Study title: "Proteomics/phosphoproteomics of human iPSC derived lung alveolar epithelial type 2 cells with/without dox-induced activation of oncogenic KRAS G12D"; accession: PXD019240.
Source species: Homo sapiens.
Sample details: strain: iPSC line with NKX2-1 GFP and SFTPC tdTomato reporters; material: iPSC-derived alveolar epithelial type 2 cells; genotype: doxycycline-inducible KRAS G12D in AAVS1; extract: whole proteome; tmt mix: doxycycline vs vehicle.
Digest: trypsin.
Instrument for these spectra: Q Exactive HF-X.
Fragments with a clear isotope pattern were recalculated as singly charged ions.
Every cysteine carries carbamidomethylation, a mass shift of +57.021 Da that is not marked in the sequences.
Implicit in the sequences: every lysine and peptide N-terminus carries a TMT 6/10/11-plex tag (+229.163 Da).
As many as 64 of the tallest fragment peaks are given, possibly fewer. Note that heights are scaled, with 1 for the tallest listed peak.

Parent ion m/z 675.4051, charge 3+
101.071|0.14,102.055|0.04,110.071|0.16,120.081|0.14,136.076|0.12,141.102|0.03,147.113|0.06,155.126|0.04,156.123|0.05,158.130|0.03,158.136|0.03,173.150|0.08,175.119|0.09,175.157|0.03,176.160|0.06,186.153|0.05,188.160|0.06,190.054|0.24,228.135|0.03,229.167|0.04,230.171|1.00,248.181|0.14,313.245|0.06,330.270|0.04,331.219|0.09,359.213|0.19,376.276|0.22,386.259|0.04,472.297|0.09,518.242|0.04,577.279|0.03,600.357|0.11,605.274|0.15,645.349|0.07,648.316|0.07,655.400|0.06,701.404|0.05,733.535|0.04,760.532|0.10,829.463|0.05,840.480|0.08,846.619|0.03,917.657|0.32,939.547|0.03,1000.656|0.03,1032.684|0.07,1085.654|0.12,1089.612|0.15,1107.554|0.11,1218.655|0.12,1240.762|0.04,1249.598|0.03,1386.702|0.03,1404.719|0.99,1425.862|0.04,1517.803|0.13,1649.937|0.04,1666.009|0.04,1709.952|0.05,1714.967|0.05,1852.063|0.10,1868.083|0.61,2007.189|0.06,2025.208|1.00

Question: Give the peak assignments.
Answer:
immonium Q 101.071
immonium E 102.055
immonium Y 136.076
cleaved tag 230.171
a(1)+ 331.219
b(1)+ 359.213
y(1)+ 376.276
b(2)+ 472.297
b(3)+ 600.357
b(4)+ 701.404
y(2)+ 733.535
b(5)+ 829.463
y(3)+ 846.619
y(4)+ 917.657
y(5)+ 1032.684
b(7)+ 1107.554
y(10)+ 1666.009

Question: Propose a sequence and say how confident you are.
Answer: ELQTQYDALKK (0.99)

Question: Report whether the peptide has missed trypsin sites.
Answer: The missed-cleavage count is 1, with no cut after K10.

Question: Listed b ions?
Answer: b1, b2, b3, b4, b5 and b7.